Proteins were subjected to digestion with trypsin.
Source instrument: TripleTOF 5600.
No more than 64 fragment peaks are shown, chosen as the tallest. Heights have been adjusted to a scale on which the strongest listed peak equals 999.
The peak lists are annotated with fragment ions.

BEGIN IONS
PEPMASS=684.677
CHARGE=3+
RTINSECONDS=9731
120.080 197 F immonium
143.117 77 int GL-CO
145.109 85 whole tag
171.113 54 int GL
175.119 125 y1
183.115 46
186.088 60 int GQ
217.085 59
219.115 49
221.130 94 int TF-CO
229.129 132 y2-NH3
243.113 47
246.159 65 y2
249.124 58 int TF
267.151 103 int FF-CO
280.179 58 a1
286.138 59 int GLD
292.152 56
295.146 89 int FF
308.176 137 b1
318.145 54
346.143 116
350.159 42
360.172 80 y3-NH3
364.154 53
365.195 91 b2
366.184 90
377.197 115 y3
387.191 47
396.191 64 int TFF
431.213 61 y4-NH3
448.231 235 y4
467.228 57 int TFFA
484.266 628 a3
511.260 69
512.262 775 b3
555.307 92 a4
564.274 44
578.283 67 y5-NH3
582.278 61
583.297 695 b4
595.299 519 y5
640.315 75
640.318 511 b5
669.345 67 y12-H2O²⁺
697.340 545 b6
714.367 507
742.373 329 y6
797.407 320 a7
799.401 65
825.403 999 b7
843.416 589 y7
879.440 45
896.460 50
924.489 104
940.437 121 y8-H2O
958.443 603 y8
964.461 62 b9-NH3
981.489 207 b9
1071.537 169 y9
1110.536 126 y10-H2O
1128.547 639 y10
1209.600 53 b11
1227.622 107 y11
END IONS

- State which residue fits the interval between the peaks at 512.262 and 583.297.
  A difference of 71.035 is observed; it matches alanine (A), residue mass 71.037.

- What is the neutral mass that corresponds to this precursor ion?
  That works out to 2051.009 Da: (m/z − 1.00728) × 3.

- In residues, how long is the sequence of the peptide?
  Number of residues: 18.

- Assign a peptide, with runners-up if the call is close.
  [+144.1021]-YGFAGGQVGLDTFFAMAR
Probability correct: 99%
Runners-up: none

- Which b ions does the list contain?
  b1, b2, b3, b4, b5, b6, b7, b9 and b11.

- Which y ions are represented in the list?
  y1, y2, y3, y4, y5, y6, y7, y8, y9, y10 and y11.

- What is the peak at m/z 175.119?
  m/z 175.119 is labelled y1, which refers to the last residue (R), charge 1+.